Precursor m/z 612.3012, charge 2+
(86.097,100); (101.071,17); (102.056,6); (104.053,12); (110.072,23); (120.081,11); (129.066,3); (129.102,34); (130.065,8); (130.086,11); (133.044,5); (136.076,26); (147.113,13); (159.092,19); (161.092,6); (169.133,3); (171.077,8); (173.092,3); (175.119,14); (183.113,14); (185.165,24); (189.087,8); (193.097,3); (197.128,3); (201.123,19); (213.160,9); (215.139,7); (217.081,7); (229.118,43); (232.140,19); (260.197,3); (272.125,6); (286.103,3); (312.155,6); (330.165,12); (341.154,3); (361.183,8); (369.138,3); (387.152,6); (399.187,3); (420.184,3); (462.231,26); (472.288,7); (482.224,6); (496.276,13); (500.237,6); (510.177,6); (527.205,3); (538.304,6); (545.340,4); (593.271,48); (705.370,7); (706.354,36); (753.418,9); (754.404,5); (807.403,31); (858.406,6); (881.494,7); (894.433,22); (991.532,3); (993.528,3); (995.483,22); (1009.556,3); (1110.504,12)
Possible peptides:
#1 LDTSTLMTEGR, probability 0.99
Modified residues: none | Mass error: +1.2 ppm | Share of listed intensity explained: 59% | Cleavages seen: 10 of 10 | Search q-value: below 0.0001 | Observed mass: 1222.588 Da | Order not shown by the fragments: none
Identified fragments: y1 +R at 175.12, y2 +G at 232.14, y3 +E at 361.18, y4 +T at 462.23, y5 +M at 593.27, y6 +L at 706.35, y7 +T at 807.40, y8 +S at 894.43, y9 +T at 995.48, y10 +D at 1110.50, b2 +LD at 229.12, b3 +T at 330.17, b3-H2O at 312.16, b4-H2O at 399.19, b5-H2O at 500.24, a2 at 201.12, internal TS-CO at 161.09, internal TS-H2O at 171.08, internal TS at 189.09, internal TL-H2O at 197.13, internal TL at 215.14, internal DT at 217.08, imm(L/I) at 86.10, imm(E) at 102.06, imm(M) at 104.05

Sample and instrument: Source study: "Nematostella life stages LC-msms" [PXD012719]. Sampled organism(s): Nematostella vectensis. The protein sample was treated with trypsin for digestion. Instrument = Q Exactive; fragmentation = HCD.